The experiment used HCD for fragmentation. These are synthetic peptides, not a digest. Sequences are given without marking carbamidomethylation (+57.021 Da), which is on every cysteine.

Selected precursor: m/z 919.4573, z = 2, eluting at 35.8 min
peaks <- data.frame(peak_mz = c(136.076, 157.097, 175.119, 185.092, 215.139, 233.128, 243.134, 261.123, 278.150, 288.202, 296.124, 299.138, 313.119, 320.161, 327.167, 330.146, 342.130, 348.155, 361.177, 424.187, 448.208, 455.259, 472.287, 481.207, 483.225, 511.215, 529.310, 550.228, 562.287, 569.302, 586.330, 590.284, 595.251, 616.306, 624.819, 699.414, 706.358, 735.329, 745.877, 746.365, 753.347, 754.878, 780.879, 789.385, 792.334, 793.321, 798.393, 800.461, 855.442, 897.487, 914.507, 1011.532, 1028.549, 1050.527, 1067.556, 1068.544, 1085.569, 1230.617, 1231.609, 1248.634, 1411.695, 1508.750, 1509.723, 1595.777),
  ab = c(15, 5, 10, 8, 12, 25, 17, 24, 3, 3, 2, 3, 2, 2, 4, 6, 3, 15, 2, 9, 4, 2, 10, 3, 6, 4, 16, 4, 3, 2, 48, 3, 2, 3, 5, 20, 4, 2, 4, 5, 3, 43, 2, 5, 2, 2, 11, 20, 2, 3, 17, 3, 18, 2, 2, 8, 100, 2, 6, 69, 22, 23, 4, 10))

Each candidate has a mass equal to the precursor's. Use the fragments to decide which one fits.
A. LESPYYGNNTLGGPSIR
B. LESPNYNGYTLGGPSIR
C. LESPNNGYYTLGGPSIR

A
The counts of b and y ions that match are 21 for A, 14 for B and 14 for C.

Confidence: very strong, 99%
Matched peaks:
y1: 175.119
y2: 288.202
y4: 472.287
y5: 529.310
y6: 586.330
y7: 699.414
y8: 800.461
y9: 914.507
y10: 1028.549
y11: 1085.569
y12: 1248.634
y12^2: 624.819
y13: 1411.695
y13^2: 706.358
y14: 1508.750
y14^2: 754.878
y15: 1595.777
y15^2: 798.393
b2: 243.134
b5: 590.284
b6: 753.347
y4-17: 455.259
y6-17: 569.302
y11-18: 1067.556
y11-17: 1068.544
y12-18: 1230.617
y12-17: 1231.609
y12-17^2: 616.306
y14-18^2: 745.877
y14-17^2: 746.365
y15-18^2: 789.385
b6-18: 735.329
a2: 215.139
a5: 562.287
int SP-28: 157.097
int SP: 185.092
int PY-28: 233.128
int PY: 261.123
int SPY-18: 330.146
int SPY: 348.155
int PYY: 424.187
int PYYG: 481.207
int SPYY: 511.215
int PYYGN: 595.251
immonium Y: 136.076